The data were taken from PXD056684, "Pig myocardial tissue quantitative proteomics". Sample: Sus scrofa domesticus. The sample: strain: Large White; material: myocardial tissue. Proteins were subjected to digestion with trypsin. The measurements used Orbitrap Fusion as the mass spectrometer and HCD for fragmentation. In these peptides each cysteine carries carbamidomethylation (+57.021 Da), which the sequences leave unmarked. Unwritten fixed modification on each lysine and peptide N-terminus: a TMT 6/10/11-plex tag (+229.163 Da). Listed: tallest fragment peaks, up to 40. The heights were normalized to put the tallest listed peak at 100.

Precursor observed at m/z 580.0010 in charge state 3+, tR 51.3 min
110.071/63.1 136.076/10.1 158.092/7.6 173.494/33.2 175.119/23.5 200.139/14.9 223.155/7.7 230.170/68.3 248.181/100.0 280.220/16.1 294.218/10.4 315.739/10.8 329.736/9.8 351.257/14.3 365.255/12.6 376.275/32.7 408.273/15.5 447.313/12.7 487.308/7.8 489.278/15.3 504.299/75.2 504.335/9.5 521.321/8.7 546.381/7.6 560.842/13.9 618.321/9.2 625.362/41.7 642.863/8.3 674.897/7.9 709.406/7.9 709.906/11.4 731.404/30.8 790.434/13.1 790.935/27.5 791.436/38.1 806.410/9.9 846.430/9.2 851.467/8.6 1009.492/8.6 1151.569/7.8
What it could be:
1. KAAYDIEVNTR (0.99)
Modifications: only the fixed ones
Molecular formula: C71[13C]8H130N18[15N]2O23
Monoisotopic mass: 1736.9827 Da
Mass error: -0.9 ppm
Explained intensity: 43%
Precursor neutral mass: 1736.981 Da
Stretches of unproven order: N9-T10
Peak identities: 504.299 b5++, 230.170 whole tag, 625.362 b7++, 731.404 y6, 175.119 y1, 489.278 y4, 560.842 b6++, 365.255 b3++, 294.218 b1++, 136.076 imm Y, 329.736 b2++, 618.321 y5, 846.430 y7, 1009.492 y8, 674.897 b8++, 1151.569 y10, 158.092 y1-NH3